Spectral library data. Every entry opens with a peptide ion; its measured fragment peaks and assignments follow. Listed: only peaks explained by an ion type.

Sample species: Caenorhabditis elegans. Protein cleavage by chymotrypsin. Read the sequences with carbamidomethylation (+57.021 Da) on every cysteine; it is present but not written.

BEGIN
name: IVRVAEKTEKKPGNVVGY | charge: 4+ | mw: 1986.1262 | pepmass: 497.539
> [182.081,852] (y1)
> [185.165,86] (a2)
> [239.103,639] (y2)
> [269.125,125] (internal PGN)
> [368.194,86] (internal PGNV)
> [369.262,96] (b3)
> [398.756,51] (b7++)
> [539.368,149] (b5)
> [796.506,476] (b7)
> [879.544,71] (b8-H2O)
> [897.554,168] (b8)
> [1026.596,173] (b9)
> [1154.691,161] (b10)
> [1282.785,160] (b11)
> [1436.850,63] (b13)
> [1533.882,220] (b14-NH3)
> [1550.904,322] (b14)
> [1621.979,999] (a15)
> [1631.962,143] (b15-H2O)
> [1649.974,600] (b15)
> [1721.048,170] (a16)
> [1732.030,44] (b16-NH3)
> [1749.043,63] (b16)
> [1778.070,97] (a17)
> [1806.067,60] (b17)
END
Posterior probability: 99%

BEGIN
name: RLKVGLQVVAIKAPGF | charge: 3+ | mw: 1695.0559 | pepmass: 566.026
> [166.086,150] (y1)
> [223.108,177] (y2)
> [270.180,100] (internal VGL)
> [313.224,165] (internal AIK)
> [320.161,999] (y3)
> [384.262,378] (internal AIKA)
> [389.261,83] (b7-H2O++)
> [391.199,234] (y4)
> [398.265,113] (b7++)
> [412.293,162] (internal VAIK)
> [438.794,158] (b8-H2O++)
> [519.295,244] (y5)
> [532.852,179] (b10++)
> [580.391,104] (b11-H2O++)
> [632.378,125] (y6)
> [639.469,156] (a6)
> [653.442,87] (b12++)
> [667.463,177] (b6)
> [679.957,231] (b13-H2O++)
> [703.416,212] (y7)
> [767.525,117] (a7)
> [795.521,352] (b7)
> [802.481,135] (y8)
> [866.594,704] (a8)
> [894.590,307] (b8)
> [1064.693,143] (b10)
> [1376.915,188] (b13)
END
Posterior probability: 99%

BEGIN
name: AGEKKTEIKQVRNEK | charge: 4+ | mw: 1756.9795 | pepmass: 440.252
> [147.113,177] (y1)
> [159.076,235] (internal GE-CO)
> [187.071,91] (internal GE)
> [203.102,66] (internal TE-CO)
> [231.097,154] (internal TE)
> [257.197,122] (internal KK)
> [258.145,111] (y2-H2O)
> [338.873,78] (y8+++)
> [387.217,190] (y6++)
> [487.287,55] (internal EKKT)
> [546.300,205] (y4)
> [645.370,312] (y5)
> [742.429,85] (y12-NH3++)
> [744.390,109] (b7)
> [755.416,323] (y6-H2O)
> [773.427,999] (y6)
> [883.507,82] (y7-H2O)
> [901.521,902] (y7)
> [1014.605,388] (y8)
> [1143.644,170] (y9)
> [1226.684,137] (y10-H2O)
> [1244.695,670] (y10)
> [1354.781,120] (y11-H2O)
> [1372.790,486] (y11)
> [1482.874,59] (y12-H2O)
> [1500.884,263] (y12)
> [1668.938,171] (y14-H2O)
> [1686.949,579] (y14)
END
Posterior probability: 99%